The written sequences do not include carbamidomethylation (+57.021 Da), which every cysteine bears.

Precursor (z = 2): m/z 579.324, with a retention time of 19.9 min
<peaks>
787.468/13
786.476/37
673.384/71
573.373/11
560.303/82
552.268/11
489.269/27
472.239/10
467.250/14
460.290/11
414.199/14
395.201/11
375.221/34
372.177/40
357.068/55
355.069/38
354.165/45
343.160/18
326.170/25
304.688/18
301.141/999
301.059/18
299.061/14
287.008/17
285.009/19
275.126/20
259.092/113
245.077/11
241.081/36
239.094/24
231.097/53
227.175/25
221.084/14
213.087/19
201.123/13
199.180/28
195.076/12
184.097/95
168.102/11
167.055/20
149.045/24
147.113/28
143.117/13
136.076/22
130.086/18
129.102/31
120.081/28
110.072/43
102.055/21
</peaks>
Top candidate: EEILLANK(+100.02)K
Reliability: confident
Explained intensity: 28%
Protein's organism: Mus musculus
Precursor neutral mass: 1156.633 Da
Labelled peaks: 259.092 is b2; 560.303 is y4; 673.384 is y5; 231.097 is a2; 354.165 is b3-H2O; 372.177 is b3; 786.476 is y6; 241.081 is b2-H2O; 375.221 is y2; 129.102 is y1-H2O; 147.113 is y1; 489.269 is y3; 102.055 is a1; 130.086 is y1-NH3; 467.250 is b4-H2O; 414.199 is ANK(+100.02) internal; 472.239 is y3-NH3

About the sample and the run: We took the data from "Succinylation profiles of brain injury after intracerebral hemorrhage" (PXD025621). Source species: Mus musculus. Proteins were cut into peptides with trypsin. MS instrument: Q Exactive HF | fragmentation: HCD.